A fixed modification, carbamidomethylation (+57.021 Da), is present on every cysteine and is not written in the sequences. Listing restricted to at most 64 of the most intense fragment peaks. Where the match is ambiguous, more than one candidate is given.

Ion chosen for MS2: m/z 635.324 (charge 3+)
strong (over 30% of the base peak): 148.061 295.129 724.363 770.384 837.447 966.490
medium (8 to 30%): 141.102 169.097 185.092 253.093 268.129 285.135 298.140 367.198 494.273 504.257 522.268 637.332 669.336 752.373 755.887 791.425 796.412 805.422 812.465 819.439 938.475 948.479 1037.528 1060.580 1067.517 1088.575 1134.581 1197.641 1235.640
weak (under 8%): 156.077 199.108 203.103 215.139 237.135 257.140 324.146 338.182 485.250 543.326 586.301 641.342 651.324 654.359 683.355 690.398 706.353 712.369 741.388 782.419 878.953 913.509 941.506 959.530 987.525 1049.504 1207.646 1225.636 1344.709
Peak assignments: 141.10 [int(PA-CO)]; 148.06 [y1]; 169.10 [int(PA)]; 185.09 [b2]; 199.11 [int(PT)]; 237.14 [int(VH)]; 257.14 [int(HF-CO)]; 268.13 [b3-H2O]; 285.14 [int(HF)]; 295.13 [y2]; 298.14 [int(PAE)]; 338.18 [int(TVH)]; 367.20 [b4-H2O]; 485.25 [int(TVHF)]; 494.27 [a5]; 504.26 [b5-H2O]; 522.27 [b5]; 637.33 [y5]; 641.34 [a6]; 651.32 [b6-H2O]; 654.36 [int(PAEISR)]; 669.34 [b6]; 683.36 [int(PTVHFT)]; 706.35 [y6-H2O]; 712.37 [b13^2]; 724.36 [y6]; 752.37 [b7-H2O]; 755.89 [b14^2]; 770.38 [b7]; 796.41 [b15-H2O^2]; 805.42 [b15^2]; 819.44 [y7-H2O]; 837.45 [y7]; 878.95 [b16^2]; 938.48 [b9]; 948.48 [y8-H2O]; 966.49 [y8]; 1037.53 [y9]; 1049.50 [b10-H2O]; 1067.52 [b10]; 1134.58 [y10]; 1235.64 [y11]
Best match: SPTVHFTPAEISRSVFE
Probability: 99%
Other contenders: n/a
Monoisotopic mass: 1902.9476 Da
Share of listed intensity explained: 82%
Bonds covered: 13 of 16
Protein: Integrin alpha-X (Itgax, Q9QXH4)
Taxon: Mus musculus
Precursor neutral mass: 1902.950 Da
Order taken from the database: S1-P2, T3-H5

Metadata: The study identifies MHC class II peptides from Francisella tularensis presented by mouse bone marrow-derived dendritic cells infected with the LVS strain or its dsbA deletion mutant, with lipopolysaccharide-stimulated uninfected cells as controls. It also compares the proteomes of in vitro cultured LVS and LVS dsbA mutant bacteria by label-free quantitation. Measurement was carried out with no protease digestion. Acquisition was done on Q Exactive.